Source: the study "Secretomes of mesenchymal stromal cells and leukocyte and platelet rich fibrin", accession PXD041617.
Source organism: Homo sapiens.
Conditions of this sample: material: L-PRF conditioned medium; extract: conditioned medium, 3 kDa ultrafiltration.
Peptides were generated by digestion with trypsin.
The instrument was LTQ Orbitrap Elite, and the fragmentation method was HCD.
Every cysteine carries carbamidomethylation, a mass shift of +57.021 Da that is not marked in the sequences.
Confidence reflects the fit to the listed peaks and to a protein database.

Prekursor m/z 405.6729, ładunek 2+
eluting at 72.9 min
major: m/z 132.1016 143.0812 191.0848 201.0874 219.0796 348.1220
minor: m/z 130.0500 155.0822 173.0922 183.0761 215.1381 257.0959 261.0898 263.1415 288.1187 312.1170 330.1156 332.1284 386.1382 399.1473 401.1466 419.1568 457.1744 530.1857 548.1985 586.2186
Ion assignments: 132.1016 y1 +I | 263.1415 y2 +M | 219.0796 b2 +SM | 348.1220 b3 +E | 419.1568 b4 +A | 548.1985 b5 +E | 330.1156 b3-H2O | 401.1466 b4-H2O | 530.1857 b5-H2O | 191.0848 a2 | 173.0922 EA-CO internal | 183.0761 EA-H2O internal | 201.0874 EA internal | 261.0898 ME internal | 332.1284 MEA internal
Peptide call: SMEAEMI
ID confidence: 0.95
Mods: none
Formula: C32H55N7O13S2
Calculated monoisotopic mass: 809.3299 Da
Precursor mass error: +1.6 ppm
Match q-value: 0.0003
Organism: Homo sapiens